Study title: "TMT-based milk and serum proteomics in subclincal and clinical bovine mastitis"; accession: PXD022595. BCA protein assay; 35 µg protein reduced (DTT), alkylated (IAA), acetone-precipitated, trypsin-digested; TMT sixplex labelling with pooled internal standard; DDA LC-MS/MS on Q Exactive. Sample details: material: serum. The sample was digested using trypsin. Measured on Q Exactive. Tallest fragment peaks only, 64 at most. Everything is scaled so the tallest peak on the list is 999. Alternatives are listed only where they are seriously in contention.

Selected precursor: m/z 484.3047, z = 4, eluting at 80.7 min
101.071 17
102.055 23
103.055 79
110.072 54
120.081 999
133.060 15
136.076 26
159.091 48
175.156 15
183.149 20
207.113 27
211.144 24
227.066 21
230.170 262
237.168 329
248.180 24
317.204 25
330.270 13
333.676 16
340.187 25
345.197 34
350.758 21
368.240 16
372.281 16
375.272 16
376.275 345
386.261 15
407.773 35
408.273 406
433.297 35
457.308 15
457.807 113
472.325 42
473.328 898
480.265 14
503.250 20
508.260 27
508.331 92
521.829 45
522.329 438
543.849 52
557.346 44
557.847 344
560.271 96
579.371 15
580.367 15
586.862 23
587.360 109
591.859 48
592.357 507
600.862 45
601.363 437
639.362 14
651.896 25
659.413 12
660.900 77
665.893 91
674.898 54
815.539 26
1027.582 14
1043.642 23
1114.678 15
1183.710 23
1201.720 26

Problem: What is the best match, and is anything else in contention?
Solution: [TMT6plex]-K[TMT6plex]LDVEASFLPK[TMT6plex], high, 99%

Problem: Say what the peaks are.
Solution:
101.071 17 n/a
102.055 23 Imm-E
103.055 79 n/a
110.072 54 n/a
120.081 999 Imm-F
133.060 15 n/a
136.076 26 n/a
159.091 48 n/a
175.156 15 n/a
183.149 20 internal LP-CO
207.113 27 n/a
211.144 24 internal LP
227.066 21 n/a
230.170 262 whole tag
237.168 329 y2 2+
248.180 24 n/a
317.204 25 n/a
330.270 13 n/a
333.676 16 n/a
340.187 25 n/a
345.197 34 n/a
350.758 21 b2 2+
368.240 16 n/a
372.281 16 n/a
375.272 16 n/a
376.275 345 y1
386.261 15 n/a
407.773 35 n/a
408.273 406 b3 2+
433.297 35 n/a
457.308 15 n/a
457.807 113 b4 2+
472.325 42 n/a
473.328 898 y2
480.265 14 n/a
503.250 20 n/a
508.260 27 n/a
508.331 92 n/a
521.829 45 n/a
522.329 438 b5 2+
543.849 52 n/a
557.346 44 n/a
557.847 344 b6 2+
560.271 96 n/a
579.371 15 n/a
580.367 15 n/a
586.862 23 n/a
587.360 109 n/a
591.859 48 n/a
592.357 507 b7-H2O 2+
600.862 45 n/a
601.363 437 b7 2+
639.362 14 n/a
651.896 25 n/a
659.413 12 n/a
660.900 77 n/a
665.893 91 b8-H2O 2+
674.898 54 b8 2+
815.539 26 b3
1027.582 14 n/a
1043.642 23 b5
1114.678 15 b6
1183.710 23 b7-H2O
1201.720 26 b7

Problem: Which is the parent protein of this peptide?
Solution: Inter-alpha-trypsin inhibitor heavy chain H1 (ITIH1, Q0VCM5), residues 199 to 209.